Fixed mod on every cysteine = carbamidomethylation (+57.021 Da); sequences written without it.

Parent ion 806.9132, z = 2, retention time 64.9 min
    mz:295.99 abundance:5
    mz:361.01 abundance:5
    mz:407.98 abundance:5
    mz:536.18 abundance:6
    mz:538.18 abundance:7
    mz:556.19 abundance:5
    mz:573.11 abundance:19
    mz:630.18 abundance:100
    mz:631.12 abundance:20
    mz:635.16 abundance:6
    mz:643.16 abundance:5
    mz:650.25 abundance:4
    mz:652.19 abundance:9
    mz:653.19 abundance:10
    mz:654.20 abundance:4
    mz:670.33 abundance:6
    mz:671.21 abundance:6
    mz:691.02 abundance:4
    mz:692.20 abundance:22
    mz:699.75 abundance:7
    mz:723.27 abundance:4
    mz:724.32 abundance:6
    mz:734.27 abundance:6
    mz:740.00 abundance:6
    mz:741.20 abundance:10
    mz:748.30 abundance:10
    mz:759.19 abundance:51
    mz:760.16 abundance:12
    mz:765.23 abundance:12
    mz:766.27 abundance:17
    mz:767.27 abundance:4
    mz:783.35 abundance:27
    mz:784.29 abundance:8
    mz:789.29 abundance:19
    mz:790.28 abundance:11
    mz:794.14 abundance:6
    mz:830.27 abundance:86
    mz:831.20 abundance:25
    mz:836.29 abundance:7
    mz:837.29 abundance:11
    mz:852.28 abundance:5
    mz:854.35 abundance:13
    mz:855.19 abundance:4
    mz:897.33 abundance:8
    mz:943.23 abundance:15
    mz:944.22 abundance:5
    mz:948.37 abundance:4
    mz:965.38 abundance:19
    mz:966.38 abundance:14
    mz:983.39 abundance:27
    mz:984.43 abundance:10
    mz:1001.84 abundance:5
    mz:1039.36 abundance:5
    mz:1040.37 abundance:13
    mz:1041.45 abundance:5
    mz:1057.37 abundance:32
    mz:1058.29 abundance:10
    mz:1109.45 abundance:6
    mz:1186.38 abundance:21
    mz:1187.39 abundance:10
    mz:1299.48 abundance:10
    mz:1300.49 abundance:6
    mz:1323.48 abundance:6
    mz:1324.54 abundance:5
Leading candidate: ITVLENIAEGPDADR
Confidence in the match: high
Other candidates: none
Modifications: none | Monoisotopic mass: 1611.8104 Da | Matched intensity: 81% | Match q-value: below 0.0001
Labelled peaks:
  361.01 y3
  573.11 y5
  630.18 y6
  759.19 y7
  830.27 y8
  943.23 y9
  1057.37 y10
  1186.38 y11
  1299.48 y12
  650.25 y12++
  699.75 y13++
  556.19 b5
  670.33 b6
  783.35 b7
  854.35 b8
  983.39 b9
  1323.48 b13
  1039.36 y10-H2O
  295.99 b3-H2O
  538.18 b5-H2O
  652.19 b6-H2O
  653.19 b6-NH3
  765.23 b7-H2O
  766.27 b7-NH3
  836.29 b8-H2O
  837.29 b8-NH3
  965.38 b9-H2O
  1109.45 a11
  741.20 y7-H2O or y14-H2O++
  1040.37 b10 or y10-NH3
  631.12 y6 M+1
  654.20 b6-NH3 M+1
  760.16 y7 M+1
  767.27 b7-NH3 M+1
  784.29 b7 M+1
  831.20 y8 M+1
  855.19 b8 M+1
  944.22 y9 M+1
  984.43 b9 M+1
  1058.29 y10 M+1
  1187.39 y11 M+1
  1300.49 y12 M+1
  1324.54 b13 M+1

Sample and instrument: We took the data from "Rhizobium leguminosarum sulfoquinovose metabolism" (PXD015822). Species of origin: Rhizobium cf. leguminosarum. Sample conditions: material: whole cell lysate; treatment: sulfoquinovose. The proteins were cleaved with trypsin. Instrument = LTQ Orbitrap Elite; fragmentation = CID. Fragment m/z values are accurate only to about 0.5.